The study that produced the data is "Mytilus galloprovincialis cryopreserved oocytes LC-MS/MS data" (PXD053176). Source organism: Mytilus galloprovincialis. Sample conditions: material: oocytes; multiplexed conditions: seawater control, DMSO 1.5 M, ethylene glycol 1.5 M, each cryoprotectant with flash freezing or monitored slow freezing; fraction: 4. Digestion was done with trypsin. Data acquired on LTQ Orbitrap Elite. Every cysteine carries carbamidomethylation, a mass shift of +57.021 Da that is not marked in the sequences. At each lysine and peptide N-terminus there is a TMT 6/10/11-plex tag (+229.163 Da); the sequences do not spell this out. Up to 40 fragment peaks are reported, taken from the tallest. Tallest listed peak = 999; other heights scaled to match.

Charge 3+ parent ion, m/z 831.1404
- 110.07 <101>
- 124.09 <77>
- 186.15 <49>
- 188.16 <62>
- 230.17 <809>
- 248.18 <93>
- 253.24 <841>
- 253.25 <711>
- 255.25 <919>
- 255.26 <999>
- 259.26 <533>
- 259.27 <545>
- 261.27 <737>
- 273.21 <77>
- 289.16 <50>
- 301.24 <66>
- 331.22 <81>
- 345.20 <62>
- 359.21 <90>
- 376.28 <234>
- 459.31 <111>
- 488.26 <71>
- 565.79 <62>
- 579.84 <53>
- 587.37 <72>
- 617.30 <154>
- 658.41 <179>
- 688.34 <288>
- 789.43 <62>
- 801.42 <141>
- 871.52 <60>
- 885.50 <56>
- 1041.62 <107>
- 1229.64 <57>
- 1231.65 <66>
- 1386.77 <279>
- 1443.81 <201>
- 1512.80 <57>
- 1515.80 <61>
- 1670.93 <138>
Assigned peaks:
376.28 → y1+ +K
359.21 → b1+ +E
488.26 → b2+ +E
617.30 → b3+ +E
688.34 → b4+ +A
801.42 → b5+ +I
579.84 → b6++ +K
1443.81 → b9+ +LDG
1670.93 → b11+ +LN
885.50 → b12++ +V
459.31 → y2-CH4SO+
587.37 → y3-CH4SO+
658.41 → y4-CH4SO+
871.52 → y6-CH4SO+
1041.62 → y8-CH4SO+
331.22 → a1+
230.17 → cleaved tag
Peptide matches:
#1 EEEAIKLDGLNVAQM[Oxidation]K (confidence 0.99)
PTMs: oxidation on M15; Chemical formula: C100[13C]12H190N23[15N]3O34S; Calculated mass: 2490.3972 Da; Precursor mass error: +0.9 ppm; Intensity explained: 30%; Bond coverage: 10 of 15; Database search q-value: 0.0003; Neutral mass: 2490.399 Da; Residues the ladder does not order: L7-G9, L10-N11, A13-M15